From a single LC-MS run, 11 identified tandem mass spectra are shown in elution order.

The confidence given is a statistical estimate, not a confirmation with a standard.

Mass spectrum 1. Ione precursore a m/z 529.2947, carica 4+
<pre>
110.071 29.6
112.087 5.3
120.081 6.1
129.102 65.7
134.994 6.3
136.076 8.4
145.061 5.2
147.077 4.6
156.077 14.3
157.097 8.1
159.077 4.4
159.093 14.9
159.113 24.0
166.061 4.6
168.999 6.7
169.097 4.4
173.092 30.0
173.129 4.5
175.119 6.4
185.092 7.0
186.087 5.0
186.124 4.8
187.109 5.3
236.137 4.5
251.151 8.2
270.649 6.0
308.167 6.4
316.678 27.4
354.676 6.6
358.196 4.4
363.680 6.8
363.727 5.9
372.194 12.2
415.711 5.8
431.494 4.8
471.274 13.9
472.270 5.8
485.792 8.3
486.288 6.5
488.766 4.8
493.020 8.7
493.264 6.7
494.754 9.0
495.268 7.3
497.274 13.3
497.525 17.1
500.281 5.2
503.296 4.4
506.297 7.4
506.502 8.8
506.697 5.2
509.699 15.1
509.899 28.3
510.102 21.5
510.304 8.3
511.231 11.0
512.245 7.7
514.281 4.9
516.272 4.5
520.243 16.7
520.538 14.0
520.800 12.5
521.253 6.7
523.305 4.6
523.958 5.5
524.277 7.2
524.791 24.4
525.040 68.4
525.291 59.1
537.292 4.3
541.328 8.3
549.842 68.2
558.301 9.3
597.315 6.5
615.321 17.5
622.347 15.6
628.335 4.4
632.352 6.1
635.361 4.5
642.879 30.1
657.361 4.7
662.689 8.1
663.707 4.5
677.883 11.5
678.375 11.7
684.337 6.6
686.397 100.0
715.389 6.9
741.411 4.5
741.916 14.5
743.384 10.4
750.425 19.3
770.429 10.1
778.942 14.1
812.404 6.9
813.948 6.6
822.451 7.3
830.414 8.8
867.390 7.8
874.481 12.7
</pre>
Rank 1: RKGESGQSWPRLTKERAK [0.90]
Calculated monoisotopic mass: 2113.1505 Da; Bond coverage: 8 of 17; Species: Homo sapiens
Annotation: 503.30 y(4), 549.84 y(9) 2+, 642.88 y(10) 2+, 686.40 y(11) 2+, 750.43 y(12) 2+, 778.94 y(13) 2+, 822.45 y(14) 2+, 471.27 b(4), 236.14 b(4) 2+, 558.30 b(5), 615.32 b(6), 308.17 b(6) 2+, 743.38 b(7), 372.19 b(7) 2+, 830.41 b(8), 415.71 b(8) 2+, 495.27 b(13) 3+, 129.10 y(1)-H2O, 541.33 y(9)-NH3 2+, 677.88 y(11)-NH3 2+, 741.41 y(12)-H2O 2+, 741.92 y(12)-NH3 2+, 770.43 y(13)-NH3 2+, 813.95 y(14)-NH3 2+, 270.65 b(5)-H2O 2+, 597.32 b(6)-H2O, 363.68 b(7)-NH3 2+, 812.40 b(8)-H2O, 715.39 a(7), 524.79 prec-H2O 4+, 525.04 prec-NH3 4+, 145.06 internal SG, 186.09 internal GQ, 186.12 internal KG, 112.09 R-NH3 immonium, 159.09 W immonium, 525.29 prec-NH3 4+ isotope

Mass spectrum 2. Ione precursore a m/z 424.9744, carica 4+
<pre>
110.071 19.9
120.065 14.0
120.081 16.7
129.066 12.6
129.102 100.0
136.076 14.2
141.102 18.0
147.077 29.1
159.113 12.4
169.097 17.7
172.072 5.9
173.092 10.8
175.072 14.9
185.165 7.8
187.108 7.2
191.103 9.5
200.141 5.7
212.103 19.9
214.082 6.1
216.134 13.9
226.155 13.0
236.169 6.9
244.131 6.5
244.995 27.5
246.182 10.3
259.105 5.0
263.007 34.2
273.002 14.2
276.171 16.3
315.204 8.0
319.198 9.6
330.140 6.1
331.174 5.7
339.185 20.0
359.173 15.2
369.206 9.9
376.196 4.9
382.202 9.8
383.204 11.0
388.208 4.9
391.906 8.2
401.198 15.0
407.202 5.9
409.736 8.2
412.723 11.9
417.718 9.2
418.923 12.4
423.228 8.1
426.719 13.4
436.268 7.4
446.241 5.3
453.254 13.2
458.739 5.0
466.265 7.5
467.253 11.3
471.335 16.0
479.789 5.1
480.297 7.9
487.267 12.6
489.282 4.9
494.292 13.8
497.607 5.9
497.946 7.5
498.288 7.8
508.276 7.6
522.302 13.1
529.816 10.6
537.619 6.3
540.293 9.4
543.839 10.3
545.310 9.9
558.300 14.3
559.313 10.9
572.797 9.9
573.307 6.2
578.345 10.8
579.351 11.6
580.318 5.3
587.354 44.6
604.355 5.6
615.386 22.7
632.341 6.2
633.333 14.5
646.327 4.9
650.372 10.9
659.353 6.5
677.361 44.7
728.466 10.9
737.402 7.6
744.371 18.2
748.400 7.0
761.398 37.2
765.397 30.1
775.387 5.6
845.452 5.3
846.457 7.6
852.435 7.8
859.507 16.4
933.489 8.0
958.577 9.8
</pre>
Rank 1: SSGNAKIGHPAPNFKAT [0.99]
Calculated monoisotopic mass: 1695.8693 Da; Bond coverage: 9 of 16; Species: Homo sapiens
Annotation: 120.07 y(1), 191.10 y(2), 319.20 y(3), 466.27 y(4), 580.32 y(5), 677.36 y(6), 339.19 y(6) 2+, 748.40 y(7), 845.45 y(8), 423.23 y(8) 2+, 508.28 y(15) 3+, 175.07 b(2), 852.44 b(9), 426.72 b(9) 2+, 173.09 y(2)-H2O, 659.35 y(6)-H2O, 632.34 y(12)-NH3 2+, 214.08 b(3)-H2O, 417.72 b(9)-H2O 2+, 147.08 a(2), 259.11 internal SGN, 330.14 internal SGNA, 359.17 internal PNF, 436.27 internal KIGH, 487.27 internal PNFK, 558.30 internal PNFKA, 110.07 H immonium, 120.08 F immonium

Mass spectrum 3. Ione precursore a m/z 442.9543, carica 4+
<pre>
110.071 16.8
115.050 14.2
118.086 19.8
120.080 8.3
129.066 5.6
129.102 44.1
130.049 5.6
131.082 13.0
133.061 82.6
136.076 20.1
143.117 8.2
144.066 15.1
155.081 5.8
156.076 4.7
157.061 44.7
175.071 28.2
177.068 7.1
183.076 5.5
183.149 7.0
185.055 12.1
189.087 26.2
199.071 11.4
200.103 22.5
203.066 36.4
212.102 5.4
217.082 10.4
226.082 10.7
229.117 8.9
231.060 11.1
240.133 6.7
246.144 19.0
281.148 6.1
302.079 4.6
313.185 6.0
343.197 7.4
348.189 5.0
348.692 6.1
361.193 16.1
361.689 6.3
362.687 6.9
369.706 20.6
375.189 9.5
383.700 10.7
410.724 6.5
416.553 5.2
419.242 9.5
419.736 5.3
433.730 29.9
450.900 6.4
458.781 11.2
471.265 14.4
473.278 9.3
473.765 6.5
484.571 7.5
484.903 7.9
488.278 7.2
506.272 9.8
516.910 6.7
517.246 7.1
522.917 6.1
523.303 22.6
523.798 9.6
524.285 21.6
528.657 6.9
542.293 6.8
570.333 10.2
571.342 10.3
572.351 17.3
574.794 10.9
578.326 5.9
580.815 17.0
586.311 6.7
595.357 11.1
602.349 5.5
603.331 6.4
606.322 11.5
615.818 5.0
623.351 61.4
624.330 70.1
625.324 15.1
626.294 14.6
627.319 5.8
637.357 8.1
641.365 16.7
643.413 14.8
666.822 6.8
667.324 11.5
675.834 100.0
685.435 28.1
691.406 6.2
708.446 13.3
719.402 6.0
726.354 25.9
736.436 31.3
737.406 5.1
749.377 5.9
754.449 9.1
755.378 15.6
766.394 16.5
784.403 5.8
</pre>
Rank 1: SDDTCSDEKIRMNRV [0.99]
Calculated monoisotopic mass: 1767.7880 Da; Bond coverage: 8 of 14; Species: Homo sapiens
Annotation: 118.09 y(1), 458.78 y(7) 2+, 523.30 y(8) 2+, 580.82 y(9) 2+, 624.33 y(10) 2+, 416.55 y(10) 3+, 675.83 y(11) 2+, 450.90 y(11) 3+, 726.35 y(12) 2+, 484.57 y(12) 3+, 522.92 y(13) 3+, 203.07 b(2), 615.82 y(10)-NH3 2+, 666.82 y(11)-H2O 2+, 667.32 y(11)-NH3 2+, 185.06 b(2)-H2O, 175.07 a(2), 484.90 y(12) 3+ isotope

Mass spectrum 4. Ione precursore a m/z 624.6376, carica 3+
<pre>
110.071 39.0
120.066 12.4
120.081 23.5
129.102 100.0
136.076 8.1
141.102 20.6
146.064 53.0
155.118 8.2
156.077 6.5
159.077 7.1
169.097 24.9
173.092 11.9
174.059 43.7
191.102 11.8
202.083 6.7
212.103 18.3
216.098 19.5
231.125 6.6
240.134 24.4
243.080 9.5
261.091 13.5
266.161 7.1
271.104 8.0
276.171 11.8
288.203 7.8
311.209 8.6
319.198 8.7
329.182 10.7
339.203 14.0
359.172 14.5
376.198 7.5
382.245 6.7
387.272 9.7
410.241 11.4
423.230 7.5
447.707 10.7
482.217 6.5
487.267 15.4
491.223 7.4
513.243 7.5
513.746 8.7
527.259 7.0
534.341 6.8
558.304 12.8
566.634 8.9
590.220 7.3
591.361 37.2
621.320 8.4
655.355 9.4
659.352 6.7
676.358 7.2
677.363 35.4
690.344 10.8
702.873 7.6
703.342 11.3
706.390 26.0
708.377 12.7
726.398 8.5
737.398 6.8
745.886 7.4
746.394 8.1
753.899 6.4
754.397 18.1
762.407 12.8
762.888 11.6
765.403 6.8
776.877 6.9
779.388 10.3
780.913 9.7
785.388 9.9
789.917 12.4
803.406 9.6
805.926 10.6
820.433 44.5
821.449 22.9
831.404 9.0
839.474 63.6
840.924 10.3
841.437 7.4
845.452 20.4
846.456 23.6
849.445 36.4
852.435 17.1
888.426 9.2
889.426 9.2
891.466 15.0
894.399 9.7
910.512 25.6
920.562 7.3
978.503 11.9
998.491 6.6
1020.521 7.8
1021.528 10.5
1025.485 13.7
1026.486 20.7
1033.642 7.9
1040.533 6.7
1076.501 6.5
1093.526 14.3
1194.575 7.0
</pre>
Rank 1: KHSGPNSADSANDGFVRL [0.99]
Calculated monoisotopic mass: 1870.8922 Da; Bond coverage: 10 of 17; Species: Homo sapiens
Annotation: 288.20 y(2), 387.27 y(3), 534.34 y(4), 591.36 y(5), 706.39 y(6), 820.43 y(7), 891.47 y(8), 978.50 y(9), 1093.53 y(10), 266.16 b(2), 894.40 b(9), 447.71 b(9) 2+, 491.22 b(10) 2+, 803.41 y(7)-NH3, 1076.50 y(10)-NH3, 482.22 b(10)-H2O 2+, 110.07 H immonium, 120.08 F immonium

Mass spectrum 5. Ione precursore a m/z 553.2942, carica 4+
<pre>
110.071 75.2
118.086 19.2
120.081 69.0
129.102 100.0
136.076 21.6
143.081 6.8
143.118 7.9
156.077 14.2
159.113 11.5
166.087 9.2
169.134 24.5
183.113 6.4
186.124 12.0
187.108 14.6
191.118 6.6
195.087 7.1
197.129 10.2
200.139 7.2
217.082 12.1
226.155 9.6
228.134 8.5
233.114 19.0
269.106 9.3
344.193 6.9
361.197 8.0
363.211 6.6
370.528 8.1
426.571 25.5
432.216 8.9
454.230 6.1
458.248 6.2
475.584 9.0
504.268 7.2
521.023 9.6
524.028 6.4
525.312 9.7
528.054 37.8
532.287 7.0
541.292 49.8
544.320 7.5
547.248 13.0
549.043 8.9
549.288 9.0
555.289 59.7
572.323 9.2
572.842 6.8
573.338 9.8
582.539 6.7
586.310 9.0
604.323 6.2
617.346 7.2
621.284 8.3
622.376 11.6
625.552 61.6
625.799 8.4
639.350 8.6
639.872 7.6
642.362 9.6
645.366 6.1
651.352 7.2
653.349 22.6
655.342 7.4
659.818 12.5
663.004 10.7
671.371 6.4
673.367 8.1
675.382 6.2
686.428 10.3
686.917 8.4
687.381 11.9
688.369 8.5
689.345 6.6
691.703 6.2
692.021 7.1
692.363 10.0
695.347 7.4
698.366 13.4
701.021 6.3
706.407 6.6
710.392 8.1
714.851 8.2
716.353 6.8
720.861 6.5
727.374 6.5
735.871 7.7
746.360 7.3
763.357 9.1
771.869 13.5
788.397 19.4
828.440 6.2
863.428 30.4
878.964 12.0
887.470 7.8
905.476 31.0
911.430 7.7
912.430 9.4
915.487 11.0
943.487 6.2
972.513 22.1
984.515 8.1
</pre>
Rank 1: RKISSDLDGHPVPKQAFTDV [0.90]
Calculated monoisotopic mass: 2209.1491 Da; Bond coverage: 8 of 19; Species: Homo sapiens
Annotation: 118.09 y(1), 233.11 y(2), 905.48 y(8), 863.43 y(16) 2+, 687.38 b(6), 344.19 b(6) 2+, 915.49 b(8), 458.25 b(8) 2+, 972.51 b(9), 555.29 b(10) 2+, 370.53 b(10) 3+, 653.35 b(12) 2+, 698.37 b(19) 3+, 887.47 y(8)-H2O, 549.04 prec-NH3 4+, 572.32 internal PKQAF, 673.37 internal PKQAFT, 110.07 H immonium, 120.08 F immonium

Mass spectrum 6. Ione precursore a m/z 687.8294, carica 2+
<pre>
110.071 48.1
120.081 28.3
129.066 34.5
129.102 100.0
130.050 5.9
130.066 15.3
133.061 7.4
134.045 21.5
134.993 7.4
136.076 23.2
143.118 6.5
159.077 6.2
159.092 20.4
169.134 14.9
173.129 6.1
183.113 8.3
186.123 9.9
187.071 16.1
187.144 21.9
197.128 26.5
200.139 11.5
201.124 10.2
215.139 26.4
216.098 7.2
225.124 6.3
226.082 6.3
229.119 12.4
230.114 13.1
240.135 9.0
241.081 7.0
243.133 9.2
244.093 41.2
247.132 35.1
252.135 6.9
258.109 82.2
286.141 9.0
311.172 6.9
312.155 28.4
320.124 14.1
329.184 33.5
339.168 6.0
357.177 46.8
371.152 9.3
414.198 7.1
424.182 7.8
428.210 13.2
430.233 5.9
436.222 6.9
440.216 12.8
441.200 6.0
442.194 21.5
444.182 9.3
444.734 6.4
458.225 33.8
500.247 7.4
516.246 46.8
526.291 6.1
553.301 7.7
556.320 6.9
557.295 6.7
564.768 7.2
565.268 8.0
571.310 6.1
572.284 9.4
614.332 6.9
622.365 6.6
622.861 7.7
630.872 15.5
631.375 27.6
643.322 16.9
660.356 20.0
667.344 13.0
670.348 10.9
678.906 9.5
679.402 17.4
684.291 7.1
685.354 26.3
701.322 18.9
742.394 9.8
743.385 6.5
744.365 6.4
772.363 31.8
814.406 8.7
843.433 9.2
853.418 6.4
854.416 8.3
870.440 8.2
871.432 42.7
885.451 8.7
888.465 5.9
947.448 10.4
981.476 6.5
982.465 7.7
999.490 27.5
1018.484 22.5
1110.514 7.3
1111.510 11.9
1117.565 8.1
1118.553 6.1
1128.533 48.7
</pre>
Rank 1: AGEVAKEWQELD [0.99]
Calculated monoisotopic mass: 1373.6463 Da; Bond coverage: 9 of 11; Species: Homo sapiens
Annotation: 134.05 y(1), 247.13 y(2), 947.45 y(7), 1018.48 y(8), 129.07 b(2), 258.11 b(3), 357.18 b(4), 428.21 b(5), 685.35 b(7), 871.43 b(8), 436.22 b(8) 2+, 999.49 b(9), 500.25 b(9) 2+, 1128.53 b(10), 564.77 b(10) 2+, 229.12 y(2)-H2O, 339.17 b(4)-H2O, 667.34 b(7)-H2O, 853.42 b(8)-H2O, 981.48 b(9)-H2O, 982.47 b(9)-NH3, 1110.51 b(10)-H2O, 1111.51 b(10)-NH3, 230.11 a(3), 329.18 a(4), 843.43 a(8), 286.14 internal GEV, 572.28 internal KEWQ, 159.09 W immonium, 565.27 b(10) 2+ isotope

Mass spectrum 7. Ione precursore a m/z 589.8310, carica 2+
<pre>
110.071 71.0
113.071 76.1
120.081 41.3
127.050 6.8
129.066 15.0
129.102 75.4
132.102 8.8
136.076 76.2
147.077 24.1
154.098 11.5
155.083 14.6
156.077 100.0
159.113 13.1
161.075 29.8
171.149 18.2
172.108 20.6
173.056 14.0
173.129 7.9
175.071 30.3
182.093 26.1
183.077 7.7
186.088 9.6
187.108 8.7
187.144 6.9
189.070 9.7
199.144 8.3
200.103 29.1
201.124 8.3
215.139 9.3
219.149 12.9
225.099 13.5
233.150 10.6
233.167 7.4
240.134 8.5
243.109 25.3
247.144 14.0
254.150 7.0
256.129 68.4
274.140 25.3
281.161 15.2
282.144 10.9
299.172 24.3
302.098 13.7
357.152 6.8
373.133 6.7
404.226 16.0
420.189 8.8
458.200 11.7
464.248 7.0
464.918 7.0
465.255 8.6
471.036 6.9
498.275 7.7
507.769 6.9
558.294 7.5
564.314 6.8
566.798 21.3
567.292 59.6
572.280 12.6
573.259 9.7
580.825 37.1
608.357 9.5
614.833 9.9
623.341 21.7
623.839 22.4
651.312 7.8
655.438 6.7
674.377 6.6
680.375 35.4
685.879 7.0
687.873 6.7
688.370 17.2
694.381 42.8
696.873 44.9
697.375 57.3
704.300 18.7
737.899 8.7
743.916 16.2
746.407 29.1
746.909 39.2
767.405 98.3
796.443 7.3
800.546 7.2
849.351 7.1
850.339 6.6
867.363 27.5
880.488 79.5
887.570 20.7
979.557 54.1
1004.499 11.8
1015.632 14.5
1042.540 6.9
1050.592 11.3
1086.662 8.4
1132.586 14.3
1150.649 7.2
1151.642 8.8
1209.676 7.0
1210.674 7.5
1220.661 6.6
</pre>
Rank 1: QAVLSLYATGR [0.99]
Calculated monoisotopic mass: 1177.6455 Da; Bond coverage: 7 of 10
Annotation: 404.23 y(4), 567.29 y(5), 680.38 y(6), 767.41 y(7), 880.49 y(8), 979.56 y(9), 1050.59 y(10), 200.10 b(2), 299.17 b(3), 182.09 b(2)-H2O, 183.08 b(2)-NH3, 281.16 b(3)-H2O, 282.14 b(3)-NH3, 172.11 a(2), 580.83 prec-H2O 2+, 136.08 Y immonium
Probable second peptide in the scan: GMGQKDSYVGDEAQSKRGILTL, charge 4, m/z 589.05; its peaks: 132.10 y(1), 189.07 b(2), 233.15 y(2), 704.30 b(7), 867.36 b(8), 887.57 y(8), 1015.63 y(9), 1086.66 y(10)

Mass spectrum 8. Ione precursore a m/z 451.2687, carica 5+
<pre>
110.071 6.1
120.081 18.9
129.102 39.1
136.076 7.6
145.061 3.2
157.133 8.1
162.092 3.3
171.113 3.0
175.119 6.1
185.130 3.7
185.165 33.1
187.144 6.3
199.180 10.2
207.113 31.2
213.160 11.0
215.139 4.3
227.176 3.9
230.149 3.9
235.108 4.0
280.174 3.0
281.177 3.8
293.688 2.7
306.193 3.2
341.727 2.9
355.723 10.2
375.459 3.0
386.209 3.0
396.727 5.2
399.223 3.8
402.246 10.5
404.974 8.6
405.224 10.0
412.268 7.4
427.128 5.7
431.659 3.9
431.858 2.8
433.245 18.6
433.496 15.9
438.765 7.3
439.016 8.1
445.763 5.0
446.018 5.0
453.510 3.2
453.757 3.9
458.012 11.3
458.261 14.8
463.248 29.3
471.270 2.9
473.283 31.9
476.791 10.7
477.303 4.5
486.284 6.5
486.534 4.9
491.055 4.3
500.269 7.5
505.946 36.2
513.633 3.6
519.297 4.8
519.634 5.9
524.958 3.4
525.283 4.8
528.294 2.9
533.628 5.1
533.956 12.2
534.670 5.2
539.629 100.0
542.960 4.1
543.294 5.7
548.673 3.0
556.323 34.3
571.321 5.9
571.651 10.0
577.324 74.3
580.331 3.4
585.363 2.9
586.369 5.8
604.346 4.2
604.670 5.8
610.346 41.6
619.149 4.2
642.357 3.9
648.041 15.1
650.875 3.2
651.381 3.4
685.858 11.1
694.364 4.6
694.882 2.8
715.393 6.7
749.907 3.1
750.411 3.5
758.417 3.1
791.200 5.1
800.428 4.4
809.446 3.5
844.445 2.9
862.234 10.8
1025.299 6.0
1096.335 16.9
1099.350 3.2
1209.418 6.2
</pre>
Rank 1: RRAAGVVLEMIREGKIAGRAV [0.90]
Calculated monoisotopic mass: 2251.3059 Da; Bond coverage: 9 of 20; Species: Homo sapiens
Annotation: 402.25 y(4), 473.28 y(5), 586.37 y(6), 293.69 y(6) 2+, 585.36 y(11) 2+, 650.88 y(12) 2+, 715.39 y(13) 2+, 306.19 b(6) 2+, 355.72 b(7) 2+, 412.27 b(8) 2+, 476.79 b(9) 2+, 513.63 b(14) 3+, 556.32 b(15) 3+, 171.11 y(2)-H2O, 642.36 y(12)-NH3 2+, 651.38 y(12) 2+ isotope

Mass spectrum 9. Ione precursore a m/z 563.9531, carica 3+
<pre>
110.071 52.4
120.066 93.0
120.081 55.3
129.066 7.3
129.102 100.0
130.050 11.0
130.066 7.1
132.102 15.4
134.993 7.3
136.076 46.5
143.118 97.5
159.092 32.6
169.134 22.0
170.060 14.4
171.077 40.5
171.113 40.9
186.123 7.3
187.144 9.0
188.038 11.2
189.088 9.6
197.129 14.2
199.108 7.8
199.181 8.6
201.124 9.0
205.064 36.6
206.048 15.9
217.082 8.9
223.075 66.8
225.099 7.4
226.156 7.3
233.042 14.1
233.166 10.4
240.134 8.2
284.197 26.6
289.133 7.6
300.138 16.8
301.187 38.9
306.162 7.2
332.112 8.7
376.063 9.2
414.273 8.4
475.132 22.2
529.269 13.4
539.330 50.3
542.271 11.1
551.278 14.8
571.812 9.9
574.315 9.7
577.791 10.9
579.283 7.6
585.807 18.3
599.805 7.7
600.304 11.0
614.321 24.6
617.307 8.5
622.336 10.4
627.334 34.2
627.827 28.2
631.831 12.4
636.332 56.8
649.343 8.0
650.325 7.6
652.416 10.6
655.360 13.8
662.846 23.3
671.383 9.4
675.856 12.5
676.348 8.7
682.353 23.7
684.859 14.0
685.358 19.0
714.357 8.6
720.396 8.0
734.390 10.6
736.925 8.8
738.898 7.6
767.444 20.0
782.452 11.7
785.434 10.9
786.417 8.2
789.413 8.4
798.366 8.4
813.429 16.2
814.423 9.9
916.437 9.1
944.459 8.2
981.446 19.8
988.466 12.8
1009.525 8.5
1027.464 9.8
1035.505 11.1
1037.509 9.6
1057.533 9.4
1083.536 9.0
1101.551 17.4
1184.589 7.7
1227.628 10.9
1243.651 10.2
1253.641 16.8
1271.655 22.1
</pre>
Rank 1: GILFSHPRDFTPVCT [0.99]
Calculated monoisotopic mass: 1688.8345 Da; Bond coverage: 8 of 14; Species: Homo sapiens
Annotation: 120.07 y(1), 223.08 y(2), 171.11 b(2), 284.20 b(3), 655.36 b(6), 585.81 b(10) 2+, 1271.66 b(11), 636.33 b(11) 2+, 684.86 b(12) 2+, 734.39 b(13) 2+, 205.06 y(2)-H2O, 1253.64 b(11)-H2O, 675.86 b(12)-H2O 2+, 676.35 b(12)-NH3 2+, 143.12 a(2), 300.14 internal PVC, 617.31 internal PRDFT, 714.36 internal PRDFTP, 110.07 H immonium, 120.08 F immonium, 685.36 b(12) 2+ isotope

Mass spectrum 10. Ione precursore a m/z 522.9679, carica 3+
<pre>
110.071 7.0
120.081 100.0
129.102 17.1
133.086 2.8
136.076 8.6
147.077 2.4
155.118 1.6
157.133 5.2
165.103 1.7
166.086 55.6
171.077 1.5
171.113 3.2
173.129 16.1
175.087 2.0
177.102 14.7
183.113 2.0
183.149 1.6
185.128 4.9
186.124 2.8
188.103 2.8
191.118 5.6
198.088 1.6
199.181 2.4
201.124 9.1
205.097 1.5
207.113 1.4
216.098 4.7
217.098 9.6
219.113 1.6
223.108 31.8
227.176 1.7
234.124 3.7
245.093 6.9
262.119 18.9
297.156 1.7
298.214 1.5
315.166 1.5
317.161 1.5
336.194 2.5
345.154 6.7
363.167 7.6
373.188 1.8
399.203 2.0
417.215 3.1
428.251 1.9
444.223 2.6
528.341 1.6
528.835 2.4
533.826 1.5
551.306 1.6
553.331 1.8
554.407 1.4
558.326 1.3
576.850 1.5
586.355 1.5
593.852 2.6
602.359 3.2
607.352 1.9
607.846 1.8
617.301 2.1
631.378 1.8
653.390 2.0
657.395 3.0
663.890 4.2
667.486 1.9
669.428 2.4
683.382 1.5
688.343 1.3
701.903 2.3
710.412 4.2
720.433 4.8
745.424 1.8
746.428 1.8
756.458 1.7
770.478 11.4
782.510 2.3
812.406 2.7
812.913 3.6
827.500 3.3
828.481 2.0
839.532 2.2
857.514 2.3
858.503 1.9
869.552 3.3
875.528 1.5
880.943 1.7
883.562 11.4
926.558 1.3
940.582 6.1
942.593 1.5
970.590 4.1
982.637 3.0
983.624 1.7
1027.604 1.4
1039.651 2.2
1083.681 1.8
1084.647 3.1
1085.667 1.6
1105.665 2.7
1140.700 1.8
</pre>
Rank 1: FNTVTDKKIAILGF [0.99]
Calculated monoisotopic mass: 1565.8817 Da; Bond coverage: 7 of 13; Species: Homo sapiens
Annotation: 166.09 y(1), 223.11 y(2), 336.19 y(3), 1105.67 y(10), 553.33 y(10) 2+, 653.39 y(12) 2+, 710.41 y(13) 2+, 262.12 b(2), 363.17 b(3), 205.10 y(2)-H2O, 593.85 y(11)-H2O 2+, 701.90 y(13)-NH3 2+, 245.09 b(2)-NH3, 345.15 b(3)-H2O, 444.22 b(4)-H2O, 551.31 b(10)-NH3 2+, 607.35 b(11)-H2O 2+, 607.85 b(11)-NH3 2+, 663.89 b(12)-H2O 2+, 234.12 a(2), 157.13 internal IA-CO, 171.11 internal LG, 173.13 internal TV-CO, 183.11 internal TV-H2O, 185.13 internal IA, 188.10 internal NT-CO, 198.09 internal NT-H2O, 199.18 internal IL-CO, 201.12 internal TV, 216.10 internal NT, 227.18 internal IL, 297.16 internal NTV-H2O, 298.21 internal IAI, 315.17 internal NTV, 120.08 F immonium

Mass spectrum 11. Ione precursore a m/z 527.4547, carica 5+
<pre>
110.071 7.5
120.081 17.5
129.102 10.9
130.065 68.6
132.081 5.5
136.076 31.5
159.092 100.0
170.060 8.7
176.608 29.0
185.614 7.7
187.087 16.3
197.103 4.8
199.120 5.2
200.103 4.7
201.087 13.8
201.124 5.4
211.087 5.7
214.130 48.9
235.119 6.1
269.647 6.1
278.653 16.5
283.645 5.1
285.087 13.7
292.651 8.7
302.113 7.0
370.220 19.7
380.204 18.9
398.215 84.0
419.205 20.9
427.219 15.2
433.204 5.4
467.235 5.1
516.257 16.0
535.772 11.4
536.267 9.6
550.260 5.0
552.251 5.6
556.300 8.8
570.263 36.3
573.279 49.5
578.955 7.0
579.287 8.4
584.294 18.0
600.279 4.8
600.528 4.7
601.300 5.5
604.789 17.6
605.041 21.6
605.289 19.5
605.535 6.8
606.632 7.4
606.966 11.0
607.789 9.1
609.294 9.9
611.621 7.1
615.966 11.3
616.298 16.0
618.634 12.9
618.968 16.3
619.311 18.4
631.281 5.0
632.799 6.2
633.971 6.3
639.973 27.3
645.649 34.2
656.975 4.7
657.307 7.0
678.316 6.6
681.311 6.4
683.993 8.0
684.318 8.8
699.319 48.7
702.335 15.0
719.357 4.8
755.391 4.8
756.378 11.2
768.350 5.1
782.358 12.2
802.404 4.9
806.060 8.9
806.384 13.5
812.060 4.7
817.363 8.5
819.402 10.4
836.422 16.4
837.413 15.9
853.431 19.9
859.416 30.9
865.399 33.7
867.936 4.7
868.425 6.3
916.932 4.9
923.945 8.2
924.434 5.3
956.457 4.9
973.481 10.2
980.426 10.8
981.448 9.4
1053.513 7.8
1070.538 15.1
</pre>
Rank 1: RGPSWDPFRDWYPHSRLFDQA [0.90]
Calculated monoisotopic mass: 2632.2360 Da; Bond coverage: 8 of 20; Species: Homo sapiens
Annotation: 836.42 y(7), 973.48 y(8), 1070.54 y(9), 535.77 y(9) 2+, 645.65 y(15) 3+, 683.99 y(16) 3+, 214.13 b(2), 398.22 b(4), 584.29 b(5), 292.65 b(5) 2+, 699.32 b(6), 607.79 b(10) 2+, 782.36 b(12) 2+, 200.10 y(2)-H2O, 201.09 y(2)-NH3, 819.40 y(7)-NH3, 956.46 y(8)-NH3, 1053.51 y(9)-NH3, 197.10 b(2)-NH3, 380.20 b(4)-H2O, 283.65 b(5)-H2O 2+, 681.31 b(6)-H2O, 370.22 a(4), 556.30 a(5), 419.21 internal FRD, 516.26 internal DPFR, 702.34 internal PFRDW, 865.40 internal PFRDWY, 110.07 H immonium, 120.08 F immonium, 136.08 Y immonium, 159.09 W immonium

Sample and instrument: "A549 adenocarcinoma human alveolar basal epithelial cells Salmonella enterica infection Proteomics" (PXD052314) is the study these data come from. Organisms in this study: Escherichia coli and Homo sapiens. The study asks whether proteasome-derived peptides act as antimicrobial defense peptides and how proteasome composition changes during bacterial infection. A549 lung epithelial cells were infected with Salmonella enterica for 1 or 4 hours in triplicate and analysed by whole-cell shotgun proteomics, peptidomics of proteasome-derived peptides (MAPP) and proteasome pull-down proteomics. Sample details: strain: A549; material: cells. Peptides analyzed as is, no protease digest. MS instrument: Orbitrap Exploris 480 | fragmentation: HCD.